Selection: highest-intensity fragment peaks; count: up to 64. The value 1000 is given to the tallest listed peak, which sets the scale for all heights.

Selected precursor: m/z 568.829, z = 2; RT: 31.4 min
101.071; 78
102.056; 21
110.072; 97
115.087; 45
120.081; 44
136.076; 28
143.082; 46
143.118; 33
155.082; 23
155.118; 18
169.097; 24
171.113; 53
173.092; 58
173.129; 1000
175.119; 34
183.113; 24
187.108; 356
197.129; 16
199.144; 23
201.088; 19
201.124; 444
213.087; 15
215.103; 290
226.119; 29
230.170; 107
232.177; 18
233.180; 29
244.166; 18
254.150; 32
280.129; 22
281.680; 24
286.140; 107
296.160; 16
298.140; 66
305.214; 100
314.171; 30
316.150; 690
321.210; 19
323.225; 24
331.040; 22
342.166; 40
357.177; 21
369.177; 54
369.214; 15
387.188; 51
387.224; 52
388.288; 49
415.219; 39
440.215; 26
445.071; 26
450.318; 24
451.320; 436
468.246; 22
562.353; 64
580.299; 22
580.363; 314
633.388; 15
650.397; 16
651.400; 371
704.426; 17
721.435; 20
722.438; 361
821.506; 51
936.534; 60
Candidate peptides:
#1 TVDVAAEK(tmtpro) (confident, 99%)
Modifications: a TMTpro tag on K8
Elemental formula: C43[13C]7H86N10[15N]2O17
Theoretical neutral mass: 1135.6409 Da
Intensity explained: 82%
Backbone bonds with an ion: 6 of 7
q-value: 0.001
Taxon: Homo sapiens
Fragment matches:
mz,ion
451.320,y1
580.363,y2
651.400,y3
722.438,y4
821.506,y5
936.534,y6
201.124,b2
316.150,b3
415.219,b4
562.353,y2-H2O
633.388,y3-H2O
704.426,y4-H2O
183.113,b2-H2O
298.140,b3-H2O
468.246,b5-H2O
173.129,a2
387.224,a4
115.087,int(AA-CO)
143.082,int(AA)
143.118,int(VA-CO)
171.113,int(VA)
173.092,int(AE-CO)
187.108,int(VD-CO)
201.088,int(AE)
215.103,int(VD)
286.140,int(DVA)
314.171,int(VDV)
357.177,int(DVAA)
102.056,imm E
305.214,cleaved tag

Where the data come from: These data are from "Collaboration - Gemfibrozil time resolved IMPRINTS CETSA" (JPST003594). This sample is of Homo sapiens origin. The protein sample was treated with trypsin for digestion. Instrument: Q Exactive (fragmentation by HCD).